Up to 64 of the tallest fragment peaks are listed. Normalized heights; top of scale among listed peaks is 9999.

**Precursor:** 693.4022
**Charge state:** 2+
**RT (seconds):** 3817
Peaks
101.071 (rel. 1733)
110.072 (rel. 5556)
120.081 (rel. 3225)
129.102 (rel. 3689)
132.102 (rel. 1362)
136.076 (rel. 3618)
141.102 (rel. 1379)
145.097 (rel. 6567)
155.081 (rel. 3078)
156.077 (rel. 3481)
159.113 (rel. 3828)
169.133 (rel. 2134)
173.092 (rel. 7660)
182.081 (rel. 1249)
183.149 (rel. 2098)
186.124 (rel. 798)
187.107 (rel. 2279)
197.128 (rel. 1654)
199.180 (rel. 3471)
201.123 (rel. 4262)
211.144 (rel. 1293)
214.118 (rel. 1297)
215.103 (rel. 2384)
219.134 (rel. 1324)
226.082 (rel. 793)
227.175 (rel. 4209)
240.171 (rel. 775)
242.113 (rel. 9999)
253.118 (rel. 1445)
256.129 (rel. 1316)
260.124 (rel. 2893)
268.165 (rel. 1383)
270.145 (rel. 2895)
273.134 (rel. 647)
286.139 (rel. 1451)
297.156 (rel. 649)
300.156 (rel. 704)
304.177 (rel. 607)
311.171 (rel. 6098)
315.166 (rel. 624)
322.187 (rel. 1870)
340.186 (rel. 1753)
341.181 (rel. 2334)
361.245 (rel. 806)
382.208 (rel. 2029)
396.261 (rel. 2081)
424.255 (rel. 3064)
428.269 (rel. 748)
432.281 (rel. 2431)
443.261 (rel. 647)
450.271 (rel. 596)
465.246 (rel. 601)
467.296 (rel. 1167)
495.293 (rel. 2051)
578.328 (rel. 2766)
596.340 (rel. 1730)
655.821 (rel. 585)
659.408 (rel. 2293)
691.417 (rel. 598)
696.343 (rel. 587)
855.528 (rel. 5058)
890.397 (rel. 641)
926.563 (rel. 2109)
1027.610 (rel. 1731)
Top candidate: TASVTAPVNIATLK, 0.99
Calculated mass: 1384.7926 Da
Mass error: -2.0 ppm
Intensity explained: 48%
Cleavages seen: 8 of 13
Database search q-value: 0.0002
Protein: Diphosphomevalonate decarboxylase (MVD1, P32377)
Protein positions: 5-18
Taxon: Saccharomyces cerevisiae
Measured neutral mass: 1384.790 Da
Order not shown by the fragments: T1-A2, P7-V8, N9-I10, T12-K14
Peak identities:
361.245  y3 +TLK
432.281  y4 +A
659.408  y6 +NI
855.528  y8 +PV
428.269  y8^2+
926.563  y9 +A
1027.610  y10 +T
173.092  b2 +TA
260.124  b3 +S
129.102  y1-H2O
155.081  b2-H2O
242.113  b3-H2O
341.181  b4-H2O
145.097  a2
268.165  internal-APV
270.145  internal-TAP
311.171  internal-PVN
382.208  internal-APVN
424.255  internal-PVNI
495.293  internal-PVNIA
596.340  internal-PVNIAT

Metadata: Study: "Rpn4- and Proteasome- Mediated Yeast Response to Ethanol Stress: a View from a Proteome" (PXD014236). Material from Saccharomyces cerevisiae was analysed. Experimental condition: medium: YPD. The proteins had been digested by trypsin. What were the spectra measured on? Q Exactive HF.